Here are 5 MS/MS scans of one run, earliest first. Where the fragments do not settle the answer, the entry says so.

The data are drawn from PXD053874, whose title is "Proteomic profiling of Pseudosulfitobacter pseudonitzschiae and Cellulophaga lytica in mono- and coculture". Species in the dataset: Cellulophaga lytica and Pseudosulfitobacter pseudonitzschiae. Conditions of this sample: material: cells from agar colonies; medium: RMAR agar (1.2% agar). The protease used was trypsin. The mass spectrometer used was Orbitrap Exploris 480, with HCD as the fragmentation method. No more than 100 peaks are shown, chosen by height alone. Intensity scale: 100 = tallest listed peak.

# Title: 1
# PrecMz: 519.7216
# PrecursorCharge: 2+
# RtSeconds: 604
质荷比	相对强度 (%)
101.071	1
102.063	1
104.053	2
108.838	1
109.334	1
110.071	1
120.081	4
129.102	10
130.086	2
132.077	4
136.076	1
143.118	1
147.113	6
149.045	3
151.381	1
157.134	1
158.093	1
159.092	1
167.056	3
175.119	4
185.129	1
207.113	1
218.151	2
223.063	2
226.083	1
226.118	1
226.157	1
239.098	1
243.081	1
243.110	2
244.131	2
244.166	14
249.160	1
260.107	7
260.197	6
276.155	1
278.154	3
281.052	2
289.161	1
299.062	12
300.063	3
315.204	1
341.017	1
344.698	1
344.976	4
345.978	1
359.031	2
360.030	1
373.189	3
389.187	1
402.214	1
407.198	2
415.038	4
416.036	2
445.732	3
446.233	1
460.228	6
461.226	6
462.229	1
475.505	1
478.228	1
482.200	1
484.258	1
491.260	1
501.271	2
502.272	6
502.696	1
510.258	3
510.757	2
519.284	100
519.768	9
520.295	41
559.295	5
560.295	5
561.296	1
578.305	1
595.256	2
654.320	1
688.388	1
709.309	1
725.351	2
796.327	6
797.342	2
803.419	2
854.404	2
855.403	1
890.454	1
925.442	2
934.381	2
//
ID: NQSNGMEMK
Assignment confidence: probable, 90%
Modifications: none
Formula: C39H67N13O16S2
Protein's organism: Cellulophaga lytica
Order taken from the database: N1-Q2, G5-M6
Ion assignments: 147.113 = y1 | 278.154 = y2 | 407.198 = y3 | 595.256 = y5 | 709.309 = y6 | 796.327 = y7 | 243.110 = b2 | 129.102 = y1-H2O | 130.086 = y1-NH3 | 389.187 = y3-H2O | 226.083 = b2-NH3 | 101.071 = imm(Q) | 104.053 = imm(M)

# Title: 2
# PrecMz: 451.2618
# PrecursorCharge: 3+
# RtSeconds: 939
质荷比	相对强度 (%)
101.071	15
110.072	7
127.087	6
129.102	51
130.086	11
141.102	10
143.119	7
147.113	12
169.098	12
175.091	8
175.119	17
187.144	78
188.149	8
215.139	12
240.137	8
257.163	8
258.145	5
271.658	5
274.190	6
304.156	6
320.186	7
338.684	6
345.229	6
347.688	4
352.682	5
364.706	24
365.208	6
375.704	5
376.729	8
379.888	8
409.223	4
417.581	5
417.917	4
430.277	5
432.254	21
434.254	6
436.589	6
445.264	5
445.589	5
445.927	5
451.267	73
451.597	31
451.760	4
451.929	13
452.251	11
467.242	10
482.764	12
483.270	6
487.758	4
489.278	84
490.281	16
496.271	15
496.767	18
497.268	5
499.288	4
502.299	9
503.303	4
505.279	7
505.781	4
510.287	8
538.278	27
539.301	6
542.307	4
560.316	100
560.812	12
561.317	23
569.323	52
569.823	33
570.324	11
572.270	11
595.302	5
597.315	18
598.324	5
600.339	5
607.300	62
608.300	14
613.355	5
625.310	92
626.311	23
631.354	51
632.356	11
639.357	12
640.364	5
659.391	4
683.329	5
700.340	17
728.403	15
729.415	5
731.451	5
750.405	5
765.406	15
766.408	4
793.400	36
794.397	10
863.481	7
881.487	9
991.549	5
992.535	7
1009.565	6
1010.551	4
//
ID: TIKQELHNLQK
Assignment confidence: confident, 99%
Modifications: none
Formula: C59H102N18O18
Protein's organism: Cellulophaga lytica
Order taken from the database: none
Ion assignments: 147.113 = y1 | 502.299 = y4 | 639.357 = y5 | 320.186 = y5++ | 376.729 = y6++ | 881.487 = y7 | 505.279 = y8++ | 569.323 = y9++ | 379.888 = y9+++ | 417.581 = y10+++ | 215.139 = b2 | 600.339 = b5 | 482.764 = b8++ | 539.301 = b9++ | 129.102 = y1-H2O | 130.086 = y1-NH3 | 257.163 = y2-H2O | 258.145 = y2-NH3 | 863.481 = y7-H2O | 991.549 = y8-H2O | 992.535 = y8-NH3 | 496.271 = y8-H2O++ | 496.767 = y8-NH3++ | 560.316 = y9-H2O++ | 187.144 = a2 | 445.264 = parent-H2O+++ | 445.589 = parent-NH3+++ | 499.288 = IKQE internal | 101.071 = imm(Q) | 110.072 = imm(H) | 188.149 = a2 isotope | 417.917 = y10+++ isotope | 445.927 = parent-NH3+++ isotope | 483.270 = b8++ isotope | 497.268 = y8-NH3++ isotope | 503.303 = y4 isotope | 505.781 = y8++ isotope | 569.823 = y9++ isotope | 570.324 = y9++ 2nd isotope | 640.364 = y5 isotope
Likely interfering peptide: RFYASPAAGSAVR, 3+, precursor 451.58. Ions: 175.119 = y1 | 274.190 = y2 | 432.254 = y4 | 467.242 = b3 | 489.278 = y5 | 538.278 = b4 | 625.310 = b5 | 631.354 = y7 | 728.403 = y8 | 793.400 = b7

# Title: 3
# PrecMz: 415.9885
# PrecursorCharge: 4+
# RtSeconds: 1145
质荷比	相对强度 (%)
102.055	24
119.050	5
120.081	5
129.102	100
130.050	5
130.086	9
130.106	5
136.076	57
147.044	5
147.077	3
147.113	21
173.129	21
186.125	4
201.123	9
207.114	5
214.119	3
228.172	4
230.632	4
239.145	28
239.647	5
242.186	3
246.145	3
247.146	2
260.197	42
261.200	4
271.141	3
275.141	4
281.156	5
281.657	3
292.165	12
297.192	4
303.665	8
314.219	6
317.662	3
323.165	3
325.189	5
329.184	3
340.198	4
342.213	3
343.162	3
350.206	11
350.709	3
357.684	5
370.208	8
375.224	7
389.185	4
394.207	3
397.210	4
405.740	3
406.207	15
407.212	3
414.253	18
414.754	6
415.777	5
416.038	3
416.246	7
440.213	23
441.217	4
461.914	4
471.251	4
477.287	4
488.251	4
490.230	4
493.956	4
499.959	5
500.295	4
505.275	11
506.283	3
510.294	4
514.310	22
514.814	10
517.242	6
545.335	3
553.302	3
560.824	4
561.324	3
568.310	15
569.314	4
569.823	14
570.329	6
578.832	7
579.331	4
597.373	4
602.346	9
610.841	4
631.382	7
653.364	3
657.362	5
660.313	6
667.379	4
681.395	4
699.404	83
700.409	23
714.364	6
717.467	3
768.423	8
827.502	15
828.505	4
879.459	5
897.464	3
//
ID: YKNVETVKPGGLDLK
Assignment confidence: confident, 99%
Modifications: none
Formula: C75H125N19O23
Protein's organism: Cellulophaga lytica
Order taken from the database: T6-V7, G11-L12
Ion assignments: 147.113 = y1 | 260.197 = y2 | 375.224 = y3 | 545.335 = y5 | 602.346 = y6 | 699.404 = y7 | 350.206 = y7++ | 827.502 = y8 | 414.253 = y8++ | 514.310 = y10++ | 578.832 = y11++ | 499.959 = y14+++ | 292.165 = b2 | 406.207 = b3 | 505.275 = b4 | 317.662 = b5++ | 129.102 = y1-H2O | 130.086 = y1-NH3 | 242.186 = y2-H2O | 681.395 = y7-H2O | 405.740 = y8-NH3++ | 569.823 = y11-H2O++ | 275.141 = b2-NH3 | 389.185 = b3-NH3 | 488.251 = b4-NH3 | 173.129 = TV-CO internal | 186.125 = NV-CO internal | 201.123 = TV internal | 214.119 = NV internal | 228.172 = VK internal | 325.189 = PGGL internal | 340.198 = KPGG internal | 342.213 = KNV internal | 343.162 = NVE internal | 440.213 = PGGLD internal | 553.302 = PGGLDL internal | 102.055 = imm(E) | 136.076 = imm(Y) | 130.106 = y1-H2O isotope | 261.200 = y2 isotope | 350.709 = y7++ isotope | 407.212 = b3 isotope | 414.754 = y8++ isotope | 441.217 = PGGLD internal isotope | 500.295 = y14+++ isotope | 506.283 = b4 isotope | 514.814 = y10++ isotope | 570.329 = y11-H2O++ isotope | 579.331 = y11++ isotope | 700.409 = y7 isotope | 828.505 = y8 isotope

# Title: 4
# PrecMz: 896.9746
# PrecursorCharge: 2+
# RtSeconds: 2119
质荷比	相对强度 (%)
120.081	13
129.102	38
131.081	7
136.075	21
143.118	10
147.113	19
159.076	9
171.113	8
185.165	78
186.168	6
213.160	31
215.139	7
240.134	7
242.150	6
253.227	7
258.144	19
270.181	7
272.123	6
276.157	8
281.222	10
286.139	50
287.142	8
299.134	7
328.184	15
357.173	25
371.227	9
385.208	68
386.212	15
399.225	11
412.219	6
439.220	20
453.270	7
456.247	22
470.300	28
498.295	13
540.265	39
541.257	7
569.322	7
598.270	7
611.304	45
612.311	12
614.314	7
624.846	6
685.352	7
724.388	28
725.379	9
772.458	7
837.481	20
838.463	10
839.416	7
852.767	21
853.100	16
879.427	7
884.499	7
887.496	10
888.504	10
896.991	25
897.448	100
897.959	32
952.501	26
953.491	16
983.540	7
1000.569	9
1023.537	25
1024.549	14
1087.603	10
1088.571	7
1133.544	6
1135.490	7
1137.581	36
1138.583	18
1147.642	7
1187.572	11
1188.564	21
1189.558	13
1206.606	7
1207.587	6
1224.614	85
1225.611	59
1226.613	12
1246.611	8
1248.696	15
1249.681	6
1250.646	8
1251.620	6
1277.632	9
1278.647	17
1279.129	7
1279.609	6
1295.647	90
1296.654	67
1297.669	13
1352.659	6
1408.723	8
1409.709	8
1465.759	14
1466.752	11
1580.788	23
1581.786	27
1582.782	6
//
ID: VIDGLASNADLLATYEK
Assignment confidence: confident, 99%
Modifications: none
Formula: C79H129N19O28
Protein's organism: Cellulophaga lytica
Order taken from the database: V1-I2
Ion assignments: 147.113 = y1 | 276.157 = y2 | 439.220 = y3 | 540.265 = y4 | 611.304 = y5 | 724.388 = y6 | 837.481 = y7 | 952.501 = y8 | 1023.537 = y9 | 1137.581 = y10 | 1224.614 = y11 | 1295.647 = y12 | 1408.723 = y13 | 1465.759 = y14 | 1580.788 = y15 | 213.160 = b2 | 328.184 = b3 | 385.208 = b4 | 498.295 = b5 | 569.322 = b6 | 129.102 = y1-H2O | 258.144 = y2-H2O | 1206.606 = y11-H2O | 1207.587 = y11-NH3 | 1277.632 = y12-H2O | 185.165 = a2 | 470.300 = a5 | 131.081 = AS-CO internal | 143.118 = GL-CO internal | 159.076 = AS internal | 171.113 = GL internal | 242.150 = GLA internal | 286.139 = IDG internal | 399.225 = IDGL internal | 136.075 = imm(Y) | 186.168 = a2 isotope | 287.142 = IDG internal isotope | 386.212 = b4 isotope | 612.311 = y5 isotope | 1024.549 = y9 isotope | 1138.583 = y10 isotope | 1225.611 = y11 isotope | 1226.613 = y11 2nd isotope | 1296.654 = y12 isotope | 1297.669 = y12 2nd isotope | 1466.752 = y14 isotope | 1581.786 = y15 isotope | 1582.782 = y15 2nd isotope

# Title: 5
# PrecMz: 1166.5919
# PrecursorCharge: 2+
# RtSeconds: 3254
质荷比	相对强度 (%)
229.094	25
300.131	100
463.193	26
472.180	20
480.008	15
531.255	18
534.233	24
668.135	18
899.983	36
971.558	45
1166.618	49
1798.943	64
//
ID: NNAYAPYSSFFVGAAVLLENGK
Assignment confidence: possible, 60%
Ion assignments: 971.558 = y10 | 1798.943 = y17 | 899.983 = y17++ | 229.094 = b2 | 300.131 = b3 | 463.193 = b4 | 534.233 = b5